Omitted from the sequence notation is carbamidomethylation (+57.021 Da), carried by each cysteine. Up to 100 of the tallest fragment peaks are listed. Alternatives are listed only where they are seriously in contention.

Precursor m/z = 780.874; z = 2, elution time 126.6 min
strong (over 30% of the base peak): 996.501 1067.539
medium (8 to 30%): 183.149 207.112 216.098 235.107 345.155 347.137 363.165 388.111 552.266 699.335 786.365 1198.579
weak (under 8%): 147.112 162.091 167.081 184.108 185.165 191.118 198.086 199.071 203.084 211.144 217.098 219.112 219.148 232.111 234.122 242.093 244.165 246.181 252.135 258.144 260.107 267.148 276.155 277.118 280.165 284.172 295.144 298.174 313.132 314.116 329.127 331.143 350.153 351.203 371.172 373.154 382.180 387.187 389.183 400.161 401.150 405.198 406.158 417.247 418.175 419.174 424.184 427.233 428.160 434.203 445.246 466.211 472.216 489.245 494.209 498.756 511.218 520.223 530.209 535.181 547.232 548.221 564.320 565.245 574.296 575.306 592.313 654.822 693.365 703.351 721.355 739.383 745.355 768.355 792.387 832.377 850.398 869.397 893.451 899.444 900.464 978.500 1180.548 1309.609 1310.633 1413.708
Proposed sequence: FSQMAPISFFEEK (firm)
Formula: C73H105N15O21S | Share of listed intensity explained: 79% | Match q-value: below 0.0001 | Order not fixed by the main ion series: F1-S2
Ion assignments:
147.112	y1
276.155	y2
405.198	y3
552.266	y4
699.335	y5
786.365	y6
899.444	y7
996.501	y8
498.756	y8^2+
1067.539	y9
1198.579	y10
235.107	b2
363.165	b3
494.209	b4
565.245	b5
258.144	y2-H2O
387.187	y3-H2O
768.355	y6-H2O
1309.609	y11-NH3
654.822	y11-H2O^2+
217.098	b2-H2O
345.155	b3-H2O
547.232	b5-H2O
548.221	b5-NH3
207.112	a2
466.211	a4
183.149	internal PI-CO
198.086	internal SQ-H2O
203.084	internal MA
211.144	internal PI
216.098	internal SQ
232.111	internal QM-CO
260.107	internal QM
267.148	internal FF-CO
277.118	internal FE
280.165	internal PIS-H2O
295.144	internal FF
298.174	internal PIS
329.127	internal SQM-H2O
331.143	internal QMA
347.137	internal SQM
406.158	internal FEE
418.175	internal SQMA
424.184	internal FFE
445.246	internal PISF
511.218	internal SFFE
592.313	internal PISFF
721.355	internal PISFFE

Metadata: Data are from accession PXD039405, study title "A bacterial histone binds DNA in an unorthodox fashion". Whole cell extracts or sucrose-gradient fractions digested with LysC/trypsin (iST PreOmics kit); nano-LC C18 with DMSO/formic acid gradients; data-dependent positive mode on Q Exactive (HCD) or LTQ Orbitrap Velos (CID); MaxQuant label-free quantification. The sample: organism: Bdellovibrio bacteriovorus; material: cells; extract: whole cell extract; method: Q Exactive, HCD, 120 min gradient. Enzyme used for proteolysis: trypsin. Fragment ions were generated by HCD.